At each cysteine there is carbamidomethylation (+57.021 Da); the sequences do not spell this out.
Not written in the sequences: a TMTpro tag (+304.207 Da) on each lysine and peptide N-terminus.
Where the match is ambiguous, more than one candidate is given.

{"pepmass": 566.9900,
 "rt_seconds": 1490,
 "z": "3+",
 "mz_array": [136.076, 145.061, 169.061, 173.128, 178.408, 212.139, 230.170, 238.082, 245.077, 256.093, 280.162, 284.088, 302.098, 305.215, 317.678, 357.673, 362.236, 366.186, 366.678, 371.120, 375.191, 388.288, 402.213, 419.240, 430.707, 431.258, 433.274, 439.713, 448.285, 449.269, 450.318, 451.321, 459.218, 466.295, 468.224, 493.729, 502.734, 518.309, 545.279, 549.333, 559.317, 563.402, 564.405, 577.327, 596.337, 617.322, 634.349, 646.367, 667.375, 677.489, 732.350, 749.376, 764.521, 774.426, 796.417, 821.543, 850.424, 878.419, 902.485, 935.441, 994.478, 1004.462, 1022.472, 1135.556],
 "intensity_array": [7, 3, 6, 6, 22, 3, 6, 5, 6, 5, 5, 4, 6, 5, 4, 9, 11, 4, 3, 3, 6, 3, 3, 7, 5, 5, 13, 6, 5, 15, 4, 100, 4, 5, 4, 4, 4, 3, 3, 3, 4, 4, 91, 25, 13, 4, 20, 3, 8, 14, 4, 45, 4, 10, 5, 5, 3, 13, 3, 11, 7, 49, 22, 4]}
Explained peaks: 451.321 [y1], 564.405 [y2], 677.489 [y3], 764.521 [y4], 821.543 [y5], 362.236 [b1], 449.269 [b2], 577.327 [b3], 634.349 [b4], 749.376 [b5], 878.419 [b6], 935.441 [b7], 1022.472 [b8], 1135.556 [b9], 431.258 [b2-18], 559.317 [b3-18], 617.322 [b4-17], 732.350 [b5-17], 1004.462 [b8-18], 549.333 [a3], 850.424 [a6], 994.478 [a8], 145.061 [int. GS], 245.077 [int. DE], 284.088 [int. GDE-18], 302.098 [int. GDE], 305.215 [whole tag]
Leading candidate: GSQGDEGSLLK 99%
Theoretical neutral mass: 1697.9445 Da
Matched intensity: 70%
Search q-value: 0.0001
Species: Homo sapiens

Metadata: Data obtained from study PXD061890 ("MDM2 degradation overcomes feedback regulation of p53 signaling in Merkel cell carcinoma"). Derived from Homo sapiens. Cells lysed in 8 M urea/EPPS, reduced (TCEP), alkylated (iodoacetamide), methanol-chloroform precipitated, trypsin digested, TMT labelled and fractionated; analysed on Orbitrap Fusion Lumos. Digestion enzyme: trypsin. Fragmentation by HCD; spectra measured on Orbitrap Fusion Lumos.